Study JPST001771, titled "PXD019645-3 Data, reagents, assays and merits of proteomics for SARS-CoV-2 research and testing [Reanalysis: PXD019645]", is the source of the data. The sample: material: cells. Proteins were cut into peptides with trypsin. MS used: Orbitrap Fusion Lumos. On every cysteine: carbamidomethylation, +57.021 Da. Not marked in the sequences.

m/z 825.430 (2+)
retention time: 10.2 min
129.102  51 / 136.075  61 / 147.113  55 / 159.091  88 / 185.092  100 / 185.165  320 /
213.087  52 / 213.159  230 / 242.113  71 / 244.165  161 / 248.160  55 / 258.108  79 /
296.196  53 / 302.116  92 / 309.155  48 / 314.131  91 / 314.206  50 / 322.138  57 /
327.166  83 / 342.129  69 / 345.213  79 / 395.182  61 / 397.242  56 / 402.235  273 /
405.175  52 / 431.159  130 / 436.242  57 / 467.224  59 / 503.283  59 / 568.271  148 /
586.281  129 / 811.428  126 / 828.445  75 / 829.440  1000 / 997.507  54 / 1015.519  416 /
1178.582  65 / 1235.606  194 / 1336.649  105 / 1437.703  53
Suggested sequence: VLTTGYWPTQSATPK
Confidence in the match: confident
Modifications: none | Molecular formula: C76H116N18O23 | Monoisotopic mass: 1648.8461 Da | Matched intensity: 71% | Backbone bonds with an ion: 10 of 14 | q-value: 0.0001 | Observed mass: 1648.845 Da | Stretches of unproven order: V1-L2, P8-Q10, S11-A12
Fragment ions:
129.102  51 = y1-H2O / 136.075  61 = immonium Y / 147.113  55 = y1 / 159.091  88 = immonium W / 185.092  100 = unassigned / 185.165  320 = a2 /
213.087  52 = unassigned / 213.159  230 = b2 / 242.113  71 = unassigned / 244.165  161 = y2 / 248.160  55 = unassigned / 258.108  79 = unassigned /
296.196  53 = b3-H2O / 302.116  92 = unassigned / 309.155  48 = internal PTQ-H2O / 314.131  91 = unassigned / 314.206  50 = b3 / 322.138  57 = internal TGY /
327.166  83 = internal PTQ / 342.129  69 = unassigned / 345.213  79 = y3 / 395.182  61 = unassigned / 397.242  56 = b4-H2O / 402.235  273 = unassigned /
405.175  52 = unassigned / 431.159  130 = unassigned / 436.242  57 = unassigned / 467.224  59 = unassigned / 503.283  59 = y5 / 568.271  148 = unassigned /
586.281  129 = internal PTQSAT / 811.428  126 = y8-H2O / 828.445  75 = unassigned / 829.440  1000 = y8 / 997.507  54 = y9-H2O / 1015.519  416 = y9 /
1178.582  65 = y10 / 1235.606  194 = y11 / 1336.649  105 = y12 / 1437.703  53 = y13